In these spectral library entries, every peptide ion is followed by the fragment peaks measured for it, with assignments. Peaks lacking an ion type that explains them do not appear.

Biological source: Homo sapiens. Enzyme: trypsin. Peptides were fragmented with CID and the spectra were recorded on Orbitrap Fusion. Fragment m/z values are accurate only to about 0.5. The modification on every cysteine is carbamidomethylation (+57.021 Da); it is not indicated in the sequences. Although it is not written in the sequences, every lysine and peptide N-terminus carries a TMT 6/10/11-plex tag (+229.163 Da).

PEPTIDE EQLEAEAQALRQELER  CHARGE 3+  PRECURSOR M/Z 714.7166
> 417.28,0.11 <y3>
> 487.32,0.13 <b2>
> 600.48,0.23 <b3 or b9^2>
> 607.54,0.67 <y10^2>
> 674.54,0.24 <y5>
> 707.55,0.15 <y12^2>
> 729.34,0.26 <b4>
> 735.22,0.17 <b11^2>
> 800.66,0.29 <b5>
> 863.67,0.56 <b13^2>
> 892.53,0.22 <y15^2>
> 920.35,0.14 <b14^2>
> 984.60,1.00 <b15^2>
Confidence in the match: confident

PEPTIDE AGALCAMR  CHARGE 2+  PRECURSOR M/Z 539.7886
> 301.10,0.14 <b1>
> 306.26,0.18 <y2>
> 429.23,0.30 <b3>
> 531.04,1.00 <parent-H2O^2>
> 702.22,0.29 <b5>
> 773.26,0.46 <b6>
> 778.16,0.25 <y7>
> 904.25,0.40 <b7>
Confidence in the match: confident

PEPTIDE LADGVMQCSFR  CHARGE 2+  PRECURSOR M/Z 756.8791
> 343.27,0.11 <b1>
> 529.29,0.74 <b3>
> 530.25,0.09 <b3 M+1>
> 586.34,0.09 <b4>
> 685.45,0.32 <b5>
> 747.85,0.29 <parent-H2O^2>
> 748.57,0.09 <parent-NH3^2>
> 816.41,0.11 <b6>
> 944.35,0.10 <b7>
> 984.22,1.00 <y8>
> 985.37,0.20 <y8 M+1>
> 1099.17,0.12 <y9>
> 1170.21,0.18 <y10>
Confidence in the match: confident